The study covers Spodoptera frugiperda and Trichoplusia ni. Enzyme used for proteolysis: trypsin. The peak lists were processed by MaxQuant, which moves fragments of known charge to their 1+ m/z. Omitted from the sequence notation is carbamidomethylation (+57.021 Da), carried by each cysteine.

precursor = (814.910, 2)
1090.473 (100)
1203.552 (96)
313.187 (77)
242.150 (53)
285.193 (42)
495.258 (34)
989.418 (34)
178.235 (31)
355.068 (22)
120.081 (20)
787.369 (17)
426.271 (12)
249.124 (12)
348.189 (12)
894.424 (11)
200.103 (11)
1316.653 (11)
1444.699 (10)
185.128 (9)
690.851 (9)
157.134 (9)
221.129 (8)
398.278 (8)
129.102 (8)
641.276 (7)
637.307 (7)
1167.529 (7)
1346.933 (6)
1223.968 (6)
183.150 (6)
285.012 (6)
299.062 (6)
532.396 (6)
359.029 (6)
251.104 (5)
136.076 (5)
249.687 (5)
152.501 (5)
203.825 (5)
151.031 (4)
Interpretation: IAGAILTSDYEFGSGK (confidence 0.99)
Intensity explained: 76%
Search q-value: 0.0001
Protein: ATP synthase subunit gamma (LOC113503155, A0A7E5WKB5)
Species: Trichoplusia ni
Neutral mass: 1627.805 Da
Order not fixed by the main ion series: I1-A2, S8-D9, Y10-E11, G13-K16
Marked peaks: [(348.189, "y4"), (495.258, "y5"), (787.369, "y7"), (989.418, "y9"), (1090.473, "y10"), (1203.552, "y11"), (1316.653, "y12"), (1444.699, "y14"), (185.128, "b2"), (242.150, "b3"), (313.187, "b4"), (426.271, "b5"), (129.102, "y1-H2O"), (157.134, "a2"), (285.193, "a4"), (398.278, "a5"), (200.103, "internal AGA"), (120.081, "imm(F)"), (136.076, "imm(Y)")]